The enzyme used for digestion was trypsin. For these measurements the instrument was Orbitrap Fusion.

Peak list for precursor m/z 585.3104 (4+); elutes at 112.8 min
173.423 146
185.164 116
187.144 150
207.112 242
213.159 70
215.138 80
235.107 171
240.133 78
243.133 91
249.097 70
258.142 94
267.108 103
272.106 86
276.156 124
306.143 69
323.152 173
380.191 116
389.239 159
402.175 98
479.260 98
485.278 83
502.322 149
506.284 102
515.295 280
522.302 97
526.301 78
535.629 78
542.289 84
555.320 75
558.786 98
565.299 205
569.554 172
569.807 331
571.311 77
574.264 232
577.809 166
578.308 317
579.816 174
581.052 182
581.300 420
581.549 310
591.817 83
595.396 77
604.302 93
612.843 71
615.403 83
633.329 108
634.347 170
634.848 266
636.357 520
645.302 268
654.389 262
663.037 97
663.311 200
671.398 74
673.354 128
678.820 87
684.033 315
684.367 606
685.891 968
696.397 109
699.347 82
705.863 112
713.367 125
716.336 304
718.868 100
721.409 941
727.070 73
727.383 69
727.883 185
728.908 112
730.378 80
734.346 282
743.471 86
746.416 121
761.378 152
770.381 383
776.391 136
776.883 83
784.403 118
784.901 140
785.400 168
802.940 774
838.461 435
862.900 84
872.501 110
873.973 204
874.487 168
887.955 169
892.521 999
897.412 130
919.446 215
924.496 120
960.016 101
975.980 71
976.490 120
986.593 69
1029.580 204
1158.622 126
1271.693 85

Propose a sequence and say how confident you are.
1. AGGSFATAAYAVLEHPVAVEHIK, probability 0.99

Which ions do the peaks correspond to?
m/z 185.164: VL-CO internal
m/z 207.112: SF-CO internal
m/z 213.159: VL internal
m/z 215.138: LE-CO internal
m/z 235.107: SF internal
m/z 243.133: LE internal
m/z 249.097: EH-H2O internal
m/z 267.108: EH internal
m/z 306.143: SFA internal
m/z 380.191: LEH internal
m/z 389.239: y7-H2O 2+
m/z 402.175: b5-H2O
m/z 479.260: VLEH internal
m/z 506.284: y9-H2O 2+
m/z 515.295: y9 2+
m/z 526.301: y4
m/z 535.629: y14 3+
m/z 571.311: y10-NH3 2+
m/z 574.264: b7-H2O
m/z 579.816: y10 2+
m/z 581.052: parent-NH3 4+
m/z 581.300: parent-NH3 4+ 13C
m/z 581.549: parent-NH3 4+ 13C2
m/z 633.329: PVAVEH internal
m/z 636.357: y11 2+
m/z 645.302: b8-H2O
m/z 663.311: b8
m/z 685.891: y12 2+
m/z 696.397: y6
m/z 716.336: b9-H2O
m/z 721.409: y13 2+
m/z 734.346: b9
m/z 802.940: y14 2+
m/z 838.461: y15 2+
m/z 873.973: y16 2+
m/z 892.521: y8
m/z 897.412: b10
m/z 924.496: y17 2+
m/z 960.016: y18 2+
m/z 1029.580: y9
m/z 1158.622: y10
m/z 1271.693: y11

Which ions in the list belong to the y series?
y4, y6, y8, y9, y10, y11, y12, y13, y14, y15, y16, y17 and y18.

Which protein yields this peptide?
UPF0340 protein GPL26_25975 (GPL26_25975, A0AA41K9H2, Enterocloster citroniae), residues 114 to 136 (other genes whose proteins hold it: 1).

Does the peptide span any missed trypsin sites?
Missed sites: 0.